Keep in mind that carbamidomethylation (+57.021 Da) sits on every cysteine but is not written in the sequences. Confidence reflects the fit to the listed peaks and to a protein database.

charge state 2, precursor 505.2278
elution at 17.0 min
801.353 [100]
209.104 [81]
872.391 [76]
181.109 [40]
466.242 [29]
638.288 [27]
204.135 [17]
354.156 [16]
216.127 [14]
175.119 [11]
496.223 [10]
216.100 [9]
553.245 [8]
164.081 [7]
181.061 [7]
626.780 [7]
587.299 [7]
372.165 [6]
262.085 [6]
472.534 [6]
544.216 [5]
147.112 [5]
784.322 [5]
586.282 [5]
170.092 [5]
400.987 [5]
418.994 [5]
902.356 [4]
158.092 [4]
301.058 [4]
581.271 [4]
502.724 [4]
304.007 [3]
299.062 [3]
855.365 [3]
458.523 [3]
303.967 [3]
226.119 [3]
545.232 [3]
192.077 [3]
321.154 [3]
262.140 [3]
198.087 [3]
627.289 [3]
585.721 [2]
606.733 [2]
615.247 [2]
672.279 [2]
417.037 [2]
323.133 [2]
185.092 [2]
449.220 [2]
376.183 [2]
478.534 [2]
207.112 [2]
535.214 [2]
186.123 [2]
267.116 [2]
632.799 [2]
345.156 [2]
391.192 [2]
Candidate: HAYGDQYR [confident, 99%]
Explained intensity: 70%
Backbone bonds with an ion: 7 of 7
Taxon: Bos taurus
Observed mass: 1008.441 Da
Residues whose order the peaks leave open: none
What each peak is:
- 158.092: y1-NH3
- 175.119: y1
- 181.109: a2
- 209.104: b2
- 321.154: y2-NH3
- 354.156: b3-H2O
- 372.165: b3
- 449.220: y3-NH3
- 466.242: y3
- 496.223: precursor-H2O++
- 544.216: b5
- 581.271: y4
- 638.288: y5
- 672.279: b6
- 784.322: y6-NH3
- 801.353: y6
- 855.365: y7-NH3
- 872.391: y7

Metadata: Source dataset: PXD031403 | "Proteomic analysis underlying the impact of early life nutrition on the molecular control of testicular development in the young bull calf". Species of origin: Bos taurus. The sample: material: testes parenchyma. Protease for the digest: trypsin. Note that the data were acquired on Q Exactive with HCD fragmentation.